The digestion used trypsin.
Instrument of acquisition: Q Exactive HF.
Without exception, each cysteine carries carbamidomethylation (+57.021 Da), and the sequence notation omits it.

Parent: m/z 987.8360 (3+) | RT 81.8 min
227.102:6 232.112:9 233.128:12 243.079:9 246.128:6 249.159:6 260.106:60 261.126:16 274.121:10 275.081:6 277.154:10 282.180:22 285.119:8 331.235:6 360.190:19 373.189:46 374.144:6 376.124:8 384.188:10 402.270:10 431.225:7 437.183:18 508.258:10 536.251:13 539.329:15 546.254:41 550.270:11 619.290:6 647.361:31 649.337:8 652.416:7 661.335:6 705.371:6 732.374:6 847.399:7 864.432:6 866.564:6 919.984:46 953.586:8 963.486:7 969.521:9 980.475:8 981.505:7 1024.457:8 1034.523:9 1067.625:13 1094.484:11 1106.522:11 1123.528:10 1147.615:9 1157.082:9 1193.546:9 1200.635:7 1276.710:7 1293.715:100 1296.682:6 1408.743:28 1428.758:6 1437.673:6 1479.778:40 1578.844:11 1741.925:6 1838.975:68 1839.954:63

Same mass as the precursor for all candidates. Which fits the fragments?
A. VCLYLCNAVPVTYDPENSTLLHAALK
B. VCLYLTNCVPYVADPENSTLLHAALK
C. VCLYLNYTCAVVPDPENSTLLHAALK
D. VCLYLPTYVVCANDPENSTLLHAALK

VCLYLTNCVPYVADPENSTLLHAALK, candidate B. How many b and y ions match? 14 for A, 23 for B, 14 for C and 14 for D.

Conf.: 0.99
Assigned peaks: 331.24 y3, 402.27 y4, 539.33 y5, 652.42 y6, 953.59 y9, 1067.63 y10, 1293.72 y12, 647.36 y12++, 1408.74 y13, 1479.78 y14, 1578.84 y15, 1741.93 y16, 1838.98 y17, 919.98 y17++, 969.52 y18++, 1157.08 y21++, 260.11 b2, 373.19 b3, 536.25 b4, 649.34 b5, 864.43 b7, 1024.46 b8, 1123.53 b9, 732.37 b6-H2O, 847.40 b7-NH3, 232.11 a2, 508.26 a4, 227.10 internal PE, 246.13 internal CL-CO, 249.16 internal LY-CO, 274.12 internal CL, 275.08 internal NC, 277.15 internal LY, 360.19 internal VPY, 431.23 internal PYVA, 437.18 internal CLY, 546.25 internal PYVAD, 550.27 internal CLYL